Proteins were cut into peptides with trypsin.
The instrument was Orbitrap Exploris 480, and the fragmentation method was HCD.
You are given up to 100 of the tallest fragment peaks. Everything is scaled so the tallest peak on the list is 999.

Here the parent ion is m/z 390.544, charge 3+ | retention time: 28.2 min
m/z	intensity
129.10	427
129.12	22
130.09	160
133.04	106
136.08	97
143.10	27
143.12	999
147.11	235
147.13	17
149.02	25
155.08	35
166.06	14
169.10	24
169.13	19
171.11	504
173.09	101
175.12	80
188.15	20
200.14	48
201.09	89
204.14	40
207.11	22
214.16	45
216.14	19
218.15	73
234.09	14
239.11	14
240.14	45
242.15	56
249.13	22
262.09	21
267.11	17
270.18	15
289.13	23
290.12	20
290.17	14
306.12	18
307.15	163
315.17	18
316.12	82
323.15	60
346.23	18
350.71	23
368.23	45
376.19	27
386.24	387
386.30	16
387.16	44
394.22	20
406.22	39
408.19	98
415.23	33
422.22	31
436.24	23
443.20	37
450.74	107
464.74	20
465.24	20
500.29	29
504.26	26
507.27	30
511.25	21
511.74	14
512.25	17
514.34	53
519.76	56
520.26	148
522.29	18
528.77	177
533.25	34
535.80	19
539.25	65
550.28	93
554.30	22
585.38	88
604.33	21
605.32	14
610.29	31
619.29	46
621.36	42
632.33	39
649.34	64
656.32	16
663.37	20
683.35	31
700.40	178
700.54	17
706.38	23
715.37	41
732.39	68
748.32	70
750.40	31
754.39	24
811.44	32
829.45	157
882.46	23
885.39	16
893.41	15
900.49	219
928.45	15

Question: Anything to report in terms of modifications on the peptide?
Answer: Yes. On the peptide: carbamidomethylation on H3 and carbamidomethylation on C8.

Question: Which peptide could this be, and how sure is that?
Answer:
1) IQH[+57.0215]VQVTC[+57.0215]K (90%)

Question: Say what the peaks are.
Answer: 147.11 = y1 | 307.15 = y2 | 408.19 = y3 | 507.27 = y4 | 928.45 = y7 | 464.74 = y7^2 | 528.77 = y8^2 | 242.15 = b2 | 436.24 = b3 | 663.37 = b5 | 512.25 = b8^2 | 129.10 = y1-H2O | 130.09 = y1-NH3 | 289.13 = y2-H2O | 290.12 = y2-NH3 | 519.76 = y8-H2O^2 | 520.26 = y8-NH3^2 | 214.16 = a2 | 133.04 = C(cam) immonium | 465.24 = y7^2 13C

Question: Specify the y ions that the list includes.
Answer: y1, y2, y3, y4, y7 and y8.